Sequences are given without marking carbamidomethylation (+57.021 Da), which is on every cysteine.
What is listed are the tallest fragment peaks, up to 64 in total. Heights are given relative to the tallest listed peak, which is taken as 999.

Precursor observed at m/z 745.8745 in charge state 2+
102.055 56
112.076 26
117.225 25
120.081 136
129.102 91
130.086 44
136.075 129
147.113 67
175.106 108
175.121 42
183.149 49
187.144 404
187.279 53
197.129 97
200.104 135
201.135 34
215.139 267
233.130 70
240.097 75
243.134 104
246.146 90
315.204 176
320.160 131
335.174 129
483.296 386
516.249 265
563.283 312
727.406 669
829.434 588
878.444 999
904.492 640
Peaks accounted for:
147.113: y1
335.174: y3
563.283: y5
904.492: y8
215.139: b2
129.102: y1-H2O
130.086: y1-NH3
197.129: b2-H2O
187.144: a2
102.055: immonium E
Sequences that fit:
- TLENELEVVEGMK (highly likely, 90%)
Monoisotopic mass: 1489.7334 Da; Share of listed intensity explained: 33%

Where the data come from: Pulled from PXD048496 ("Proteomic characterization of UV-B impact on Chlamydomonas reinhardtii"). This sample is of Chlamydomonas reinhardtii origin. Protein cleavage by trypsin. Run on Q Exactive HF.